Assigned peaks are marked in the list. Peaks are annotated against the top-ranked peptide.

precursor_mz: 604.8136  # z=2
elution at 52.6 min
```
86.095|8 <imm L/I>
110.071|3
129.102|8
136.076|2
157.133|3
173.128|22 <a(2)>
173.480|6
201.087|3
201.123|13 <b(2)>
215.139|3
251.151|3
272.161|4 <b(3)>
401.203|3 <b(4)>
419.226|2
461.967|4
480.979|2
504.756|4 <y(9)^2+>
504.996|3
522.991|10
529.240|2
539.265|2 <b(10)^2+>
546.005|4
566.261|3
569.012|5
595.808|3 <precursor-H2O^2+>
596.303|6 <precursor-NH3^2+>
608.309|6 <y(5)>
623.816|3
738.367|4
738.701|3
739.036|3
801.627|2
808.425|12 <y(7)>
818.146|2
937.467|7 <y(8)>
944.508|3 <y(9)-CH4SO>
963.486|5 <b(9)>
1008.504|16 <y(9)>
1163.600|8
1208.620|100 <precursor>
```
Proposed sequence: SLAESIKSM(ox)NL (0.99)
PTMs: oxidation on M9 | Theoretical neutral mass: 1207.6118 Da | Mass error: +0.7 ppm | Source protein: N-alpha-acetyltransferase 25, NatB auxiliary subunit (NAA25, Q14CX7) | Location: 630-640 | Species: Homo sapiens | Neutral mass: 1207.613 Da

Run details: The sample comes from Homo sapiens. Sample details: run type: fraction series; strain: SK-N-MC expressing HLA-A*02:01; material: cells; health: Ewing sarcoma; treatment: untreated; extract: HLA class I peptides (bb7.2 immunoprecipitation); fraction: 5. The peptides went into the measurement without being digested by a protease. Instrument: Orbitrap Fusion.